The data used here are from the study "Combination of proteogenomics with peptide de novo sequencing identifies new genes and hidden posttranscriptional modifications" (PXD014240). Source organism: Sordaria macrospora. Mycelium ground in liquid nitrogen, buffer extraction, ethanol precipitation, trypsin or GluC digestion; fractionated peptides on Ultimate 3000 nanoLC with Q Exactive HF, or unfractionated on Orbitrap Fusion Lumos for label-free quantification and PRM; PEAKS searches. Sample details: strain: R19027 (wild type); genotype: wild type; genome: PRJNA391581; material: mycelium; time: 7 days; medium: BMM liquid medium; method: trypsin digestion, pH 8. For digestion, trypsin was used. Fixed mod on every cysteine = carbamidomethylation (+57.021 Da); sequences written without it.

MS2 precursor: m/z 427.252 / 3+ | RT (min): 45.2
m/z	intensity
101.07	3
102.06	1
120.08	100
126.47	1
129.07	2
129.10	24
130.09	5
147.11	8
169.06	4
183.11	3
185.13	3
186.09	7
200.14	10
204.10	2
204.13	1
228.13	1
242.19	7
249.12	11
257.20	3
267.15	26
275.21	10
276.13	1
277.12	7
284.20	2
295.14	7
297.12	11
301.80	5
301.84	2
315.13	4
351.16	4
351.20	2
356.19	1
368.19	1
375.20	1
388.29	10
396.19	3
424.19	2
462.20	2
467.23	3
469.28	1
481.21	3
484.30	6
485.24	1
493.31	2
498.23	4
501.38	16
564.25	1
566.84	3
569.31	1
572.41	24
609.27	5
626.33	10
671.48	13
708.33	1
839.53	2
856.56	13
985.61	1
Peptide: FFEGQVALLKK
Estimated probability: 0.99
Mods: none
Chemical formula: C62H98N14O15
Calculated mass: 1278.7336 Da
Protein match: Isoleucine--tRNA ligase, cytoplasmic (SMACR_07812, A0A8S8ZH26)
Position in protein: 660-670
Organism: Sordaria macrospora
Measured neutral mass: 1278.734 Da
Fragment annotation:
101.07	3	?
102.06	1	imm(E)
120.08	100	imm(F)
126.47	1	?
129.07	2	?
129.10	24	y1-H2O
130.09	5	y1-NH3
147.11	8	y1
169.06	4	?
183.11	3	?
185.13	3	int. AL
186.09	7	int. GQ
200.14	10	int. QV-CO
204.10	2	?
204.13	1	?
228.13	1	int. QV
242.19	7	int. LK
249.12	11	int. FE-CO
257.20	3	y2-H2O
267.15	26	a2
275.21	10	y2
276.13	1	?
277.12	7	int. FE
284.20	2	int. VAL
295.14	7	b2
297.12	11	int. EGQ-H2O
301.80	5	?
301.84	2	?
315.13	4	int. EGQ
351.16	4	?
351.20	2	?
356.19	1	int. GQVA
368.19	1	?
375.20	1	?
388.29	10	y3
396.19	3	a3
424.19	2	b3
462.20	2	int. FEGQ
467.23	3	?
469.28	1	?
481.21	3	b4
484.30	6	y9-H2O(2+)
485.24	1	?
493.31	2	y9(2+)
498.23	4	?
501.38	16	y4
564.25	1	?
566.84	3	y10(2+)
569.31	1	?
572.41	24	y5
609.27	5	b5
626.33	10	?
671.48	13	y6
708.33	1	b6
839.53	2	y8-NH3
856.56	13	y8
985.61	1	y9